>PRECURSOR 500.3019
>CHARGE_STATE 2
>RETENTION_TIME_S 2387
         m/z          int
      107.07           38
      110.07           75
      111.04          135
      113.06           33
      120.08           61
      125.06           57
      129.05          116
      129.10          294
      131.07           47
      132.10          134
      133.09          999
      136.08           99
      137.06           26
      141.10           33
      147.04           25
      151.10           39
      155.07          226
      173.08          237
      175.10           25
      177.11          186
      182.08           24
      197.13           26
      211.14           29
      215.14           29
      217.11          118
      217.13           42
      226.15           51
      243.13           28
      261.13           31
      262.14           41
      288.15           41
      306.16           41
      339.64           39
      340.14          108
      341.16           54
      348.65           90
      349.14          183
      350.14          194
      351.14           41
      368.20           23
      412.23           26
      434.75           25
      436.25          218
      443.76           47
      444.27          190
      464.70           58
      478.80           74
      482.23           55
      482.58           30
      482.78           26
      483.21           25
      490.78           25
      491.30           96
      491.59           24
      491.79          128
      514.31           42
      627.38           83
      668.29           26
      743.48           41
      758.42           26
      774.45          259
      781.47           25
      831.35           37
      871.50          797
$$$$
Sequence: KPFLRPEL (99%)
Chemical formula: C48H78N12O11
Precursor error: -2.1 ppm
Share of listed intensity explained: 29%
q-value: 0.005
Protein: Ubiquitin conjugation factor E4 B (UBE4B, O95155)
Position in protein: 1106-1113
Species: Homo sapiens
Residues the ladder does not order: L4-E7
Interpreted peaks:
* 120.08 = imm. F
* 132.10 = y1
* 226.15 = b2
* 243.13 = y2-H2O
* 434.75 = b7++
* 436.25 = y7++
* 491.30 = precursor-H2O++
* 491.79 = precursor-NH3++
* 627.38 = y5
* 774.45 = y6
* 871.50 = y7

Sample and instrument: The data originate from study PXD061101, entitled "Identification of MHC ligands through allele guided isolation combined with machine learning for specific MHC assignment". Sample origin: Homo sapiens. Recorded for this sample: strain: LP-1; material: cell line MHC class I immunopeptides; extract: sequential acetonitrile elution (mix). No enzymatic digestion preceded the measurement of these peptides. Fragmentation: HCD; instrument: Q Exactive.